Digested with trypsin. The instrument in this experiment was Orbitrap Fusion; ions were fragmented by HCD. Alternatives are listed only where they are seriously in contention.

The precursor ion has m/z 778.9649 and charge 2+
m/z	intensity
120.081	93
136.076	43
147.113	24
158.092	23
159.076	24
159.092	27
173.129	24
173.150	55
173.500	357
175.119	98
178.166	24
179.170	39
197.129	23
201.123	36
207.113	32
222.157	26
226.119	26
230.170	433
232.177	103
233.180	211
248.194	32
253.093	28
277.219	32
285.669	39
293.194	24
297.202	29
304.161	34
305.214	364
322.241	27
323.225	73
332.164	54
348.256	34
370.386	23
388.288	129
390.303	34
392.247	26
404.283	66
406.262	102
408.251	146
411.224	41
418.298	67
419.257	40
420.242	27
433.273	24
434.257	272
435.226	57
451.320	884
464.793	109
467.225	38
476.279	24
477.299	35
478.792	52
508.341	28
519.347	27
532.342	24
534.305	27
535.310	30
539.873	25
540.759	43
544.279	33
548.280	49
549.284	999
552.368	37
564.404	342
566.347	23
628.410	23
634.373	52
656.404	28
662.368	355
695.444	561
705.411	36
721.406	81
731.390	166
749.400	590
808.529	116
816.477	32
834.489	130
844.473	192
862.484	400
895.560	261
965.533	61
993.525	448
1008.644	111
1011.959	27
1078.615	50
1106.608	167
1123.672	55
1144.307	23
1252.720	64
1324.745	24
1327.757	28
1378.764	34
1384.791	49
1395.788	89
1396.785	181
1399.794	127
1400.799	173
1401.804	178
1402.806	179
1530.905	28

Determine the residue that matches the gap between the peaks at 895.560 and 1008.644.
The peaks are 113.084 apart, matching leucine or isoleucine (L/I) with residue mass 113.084.

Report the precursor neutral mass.
Result 1555.915 Da; calc: (m/z − 1.00728) × 2.

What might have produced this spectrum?
[TMTpro]-EDISIMIK[TMTpro]
Probability correct: 0.99

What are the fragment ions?
* 173.13 = internal IS-CO
* 201.12 = internal IS
* 305.21 = whole tag
* 332.16 = internal SIM
* 406.26 = a1
* 434.26 = b1
* 451.32 = y1
* 549.28 = b2
* 564.40 = y2
* 634.37 = a3
* 662.37 = b3
* 695.44 = y3
* 721.41 = a4
* 731.39 = b4-H2O
* 749.40 = b4
* 808.53 = y4
* 834.49 = a5
* 844.47 = b5-H2O
* 862.48 = b5
* 895.56 = y5
* 965.53 = a6
* 993.53 = b6
* 1008.64 = y6
* 1078.62 = a7
* 1106.61 = b7
* 1123.67 = y7

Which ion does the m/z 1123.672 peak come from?
m/z 1123.672: y7, the last 7 residues (DISIMIK), charge 1+.

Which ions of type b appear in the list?
b1, b2, b3, b4, b5, b6 and b7.

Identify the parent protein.
Phosphatidylinositol 4-kinase alpha (Pi4ka, O08662), residues 1396 to 1403 (not unique: other genes encoding it, 1).